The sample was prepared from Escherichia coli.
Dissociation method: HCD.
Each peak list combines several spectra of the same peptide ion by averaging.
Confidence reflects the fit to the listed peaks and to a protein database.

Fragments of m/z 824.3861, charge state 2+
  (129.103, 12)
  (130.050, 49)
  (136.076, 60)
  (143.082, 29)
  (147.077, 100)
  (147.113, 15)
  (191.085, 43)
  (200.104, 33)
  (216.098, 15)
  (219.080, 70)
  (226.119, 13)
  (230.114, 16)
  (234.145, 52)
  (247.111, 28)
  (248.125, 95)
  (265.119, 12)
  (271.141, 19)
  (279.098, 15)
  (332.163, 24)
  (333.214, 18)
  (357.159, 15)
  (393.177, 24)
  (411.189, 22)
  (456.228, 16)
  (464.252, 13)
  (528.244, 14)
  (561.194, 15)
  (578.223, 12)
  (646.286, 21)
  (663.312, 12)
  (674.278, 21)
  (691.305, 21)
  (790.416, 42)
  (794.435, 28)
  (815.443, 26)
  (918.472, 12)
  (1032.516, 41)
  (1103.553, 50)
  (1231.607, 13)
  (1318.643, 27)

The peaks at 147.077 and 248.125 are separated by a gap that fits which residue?
Observed 101.048, residue mass 101.048, matched to threonine (T).

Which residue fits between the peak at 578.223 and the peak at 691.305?
gap=113.082; residue=leucine or isoleucine (L/I); residue mass=113.084

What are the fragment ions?
| m/z | ion |
|---|---|
| 147.077 | y1 |
| 248.125 | y2 |
| 136.076 | Imm-Y |
| 130.050 | y1-NH3 |
| 200.104 | internal-AQ |
| 143.082 | internal-AA |
| 247.111 | internal-YT-H2O |
| 393.177 | y3-H2O |
| 411.189 | y3 |
| 691.305 | b6 |
| 674.278 | b6-NH3 |
| 271.141 | internal-AAQ |
| 230.114 | y2-H2O |
| 279.098 | b2 |
| 561.194 | b5-NH3 |
| 265.119 | internal-YT |
| 663.312 | y6-H2O |
| 578.223 | b5 |

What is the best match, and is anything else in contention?
YDANNIYLAAQYTQ [99%]

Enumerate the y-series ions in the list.
y1, y2 and y3.